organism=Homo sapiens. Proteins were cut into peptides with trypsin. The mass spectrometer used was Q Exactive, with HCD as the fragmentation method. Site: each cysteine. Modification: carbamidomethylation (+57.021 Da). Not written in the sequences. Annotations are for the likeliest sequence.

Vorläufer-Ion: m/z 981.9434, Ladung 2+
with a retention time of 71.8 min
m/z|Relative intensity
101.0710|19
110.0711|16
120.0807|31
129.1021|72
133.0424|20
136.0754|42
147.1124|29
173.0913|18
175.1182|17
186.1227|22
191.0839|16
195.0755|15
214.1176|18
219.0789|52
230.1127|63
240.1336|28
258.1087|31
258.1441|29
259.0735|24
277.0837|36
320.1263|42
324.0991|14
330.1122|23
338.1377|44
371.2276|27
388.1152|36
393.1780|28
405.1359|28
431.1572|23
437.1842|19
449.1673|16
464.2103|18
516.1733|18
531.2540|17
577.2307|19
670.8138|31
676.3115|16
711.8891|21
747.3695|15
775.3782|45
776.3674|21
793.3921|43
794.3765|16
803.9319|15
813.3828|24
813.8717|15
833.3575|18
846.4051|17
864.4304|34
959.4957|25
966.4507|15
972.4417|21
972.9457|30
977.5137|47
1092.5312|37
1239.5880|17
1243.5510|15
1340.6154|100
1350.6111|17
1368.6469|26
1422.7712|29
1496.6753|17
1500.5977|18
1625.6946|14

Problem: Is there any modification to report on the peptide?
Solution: Yes (oxidation on M14).

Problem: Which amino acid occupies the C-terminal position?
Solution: Residue: threonine (T).

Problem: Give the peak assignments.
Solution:
m/z 230.1127: internal-EQ-CO
m/z 219.0789: internal-M[+15.9949]A
m/z 977.5137: b8
m/z 775.3782: b6-H2O
m/z 338.1377: y3
m/z 793.3921: b6
m/z 320.1263: y3-H2O
m/z 136.0754: immonium Y
m/z 1092.5312: b9
m/z 277.0837: internal-EM[+15.9949]
m/z 864.4304: b7
m/z 258.1087: internal-EQ
m/z 120.0807: immonium F
m/z 972.9457: p-H2O^2
m/z 258.1441: b2
m/z 240.1336: b2-H2O
m/z 371.2276: b3
m/z 1368.6469: b11
m/z 959.4957: b8-H2O
m/z 259.0735: internal-EM[+15.9949]-H2O
m/z 813.3828: b13^2
m/z 776.3674: b6-NH3
m/z 133.0424: immonium C(cam)
m/z 101.0710: immonium Q
m/z 437.1842: internal-LCY
m/z 577.2307: y5-H2O
m/z 173.0913: y2-H2O
m/z 846.4051: b7-H2O
m/z 1239.5880: b10
m/z 531.2540: b4
m/z 191.0839: internal-M[+15.9949]A-CO
m/z 449.1673: y4-H2O
m/z 676.3115: b5-H2O
m/z 324.0991: internal-CY

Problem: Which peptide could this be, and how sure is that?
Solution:
#1 EKLCYVALDFEQEM[+15.9949]AT	99%